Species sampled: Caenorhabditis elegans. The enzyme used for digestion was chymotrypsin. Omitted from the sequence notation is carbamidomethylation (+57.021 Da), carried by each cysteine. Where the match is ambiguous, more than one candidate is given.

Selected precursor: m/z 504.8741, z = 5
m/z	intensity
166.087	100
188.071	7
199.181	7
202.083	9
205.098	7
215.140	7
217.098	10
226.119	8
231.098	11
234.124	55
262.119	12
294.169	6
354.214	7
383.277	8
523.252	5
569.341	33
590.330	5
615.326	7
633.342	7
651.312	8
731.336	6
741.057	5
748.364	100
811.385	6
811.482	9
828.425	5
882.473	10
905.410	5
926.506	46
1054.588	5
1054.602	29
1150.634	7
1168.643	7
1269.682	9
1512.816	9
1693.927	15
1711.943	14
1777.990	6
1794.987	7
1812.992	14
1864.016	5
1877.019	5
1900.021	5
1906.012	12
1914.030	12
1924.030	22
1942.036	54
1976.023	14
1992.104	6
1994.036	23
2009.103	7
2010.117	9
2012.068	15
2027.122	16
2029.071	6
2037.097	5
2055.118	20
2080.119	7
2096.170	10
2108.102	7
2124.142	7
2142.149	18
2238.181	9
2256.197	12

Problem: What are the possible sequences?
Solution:
1. LIRADKNDKNTKDKATEISNVF - 0.99

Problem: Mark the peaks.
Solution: 166.087 is y1 | 1942.036 is b17 | 926.506 is b8 | 569.341 is b5 | 1054.602 is b9 | 1924.030 is b17-H2O | 2055.118 is b18 | 2142.149 is b19 | 2027.122 is a18 | 1693.927 is b15-H2O | 1711.943 is b15 | 1812.992 is b16 | 2256.197 is b20 | 1914.030 is a17 | 231.098 is int(TE) | 1269.682 is b11 | 811.482 is b7 | 1512.816 is b13 | 2238.181 is b20-H2O | 202.083 is int(SN) | 383.277 is b3 | 2124.142 is b19-H2O | 199.181 is a2 | 1794.987 is b16-H2O | 1168.643 is b10 | 1150.634 is b10-H2O | 2037.097 is b18-H2O

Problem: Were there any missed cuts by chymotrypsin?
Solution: 1, namely after L1.